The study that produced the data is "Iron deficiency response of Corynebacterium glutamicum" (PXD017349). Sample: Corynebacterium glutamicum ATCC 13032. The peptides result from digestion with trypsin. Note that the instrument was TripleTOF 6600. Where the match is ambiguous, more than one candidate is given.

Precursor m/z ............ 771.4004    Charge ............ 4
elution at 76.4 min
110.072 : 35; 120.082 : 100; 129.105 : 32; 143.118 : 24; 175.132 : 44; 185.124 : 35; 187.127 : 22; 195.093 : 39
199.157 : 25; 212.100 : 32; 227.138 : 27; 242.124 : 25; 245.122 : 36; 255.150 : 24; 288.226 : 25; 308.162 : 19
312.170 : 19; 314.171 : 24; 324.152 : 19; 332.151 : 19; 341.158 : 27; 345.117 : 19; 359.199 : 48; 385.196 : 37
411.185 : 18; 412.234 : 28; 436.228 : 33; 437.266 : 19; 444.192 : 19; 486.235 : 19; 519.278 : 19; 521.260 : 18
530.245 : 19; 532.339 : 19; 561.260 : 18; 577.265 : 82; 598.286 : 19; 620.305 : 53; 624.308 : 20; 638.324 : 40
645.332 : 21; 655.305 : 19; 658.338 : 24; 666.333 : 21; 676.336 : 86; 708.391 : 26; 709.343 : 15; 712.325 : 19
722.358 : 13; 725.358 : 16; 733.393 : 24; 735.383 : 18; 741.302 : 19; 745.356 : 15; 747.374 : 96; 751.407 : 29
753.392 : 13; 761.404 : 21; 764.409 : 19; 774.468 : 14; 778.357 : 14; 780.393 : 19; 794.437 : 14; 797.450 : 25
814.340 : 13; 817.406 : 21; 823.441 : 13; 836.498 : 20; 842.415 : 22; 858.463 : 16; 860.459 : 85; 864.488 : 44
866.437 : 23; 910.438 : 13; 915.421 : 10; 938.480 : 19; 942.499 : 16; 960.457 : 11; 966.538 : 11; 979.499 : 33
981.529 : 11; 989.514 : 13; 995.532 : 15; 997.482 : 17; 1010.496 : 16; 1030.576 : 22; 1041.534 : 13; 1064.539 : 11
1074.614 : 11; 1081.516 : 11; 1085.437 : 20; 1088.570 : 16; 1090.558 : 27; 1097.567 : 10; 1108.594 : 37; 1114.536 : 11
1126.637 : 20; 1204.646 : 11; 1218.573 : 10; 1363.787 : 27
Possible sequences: {"HGLQTTILDEKQLADQGFGGILAVGNGSSR": 0.90}
Molecular formula: C132H216N40O45; Monoisotopic mass: 3081.5843 Da; Explained intensity: 38%; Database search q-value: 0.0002; Source protein: Probable cytosol aminopeptidase (pepA, Q8NNJ4); Taxon: Corynebacterium glutamicum; Observed mass: 3081.572 Da
Fragment annotation:
120.082 → imm. F
747.374 → y8
676.336 → y7
860.459 → y9
577.265 → y6
620.305 → b6-H2O
864.488 → b8
638.324 → b6
195.093 → y4-NH3^2
245.122 → y2-NH3
110.072 → imm. H
979.499 → y20-NH3^2
436.228 → b4
751.407 → b7
1090.558 → b10-H2O
658.338 → y7-H2O
733.393 → b7-H2O
1030.576 → y11
836.498 → a8
332.151 → y3-NH3
989.514 → b18-H2O^2
823.441 → b15-H2O^2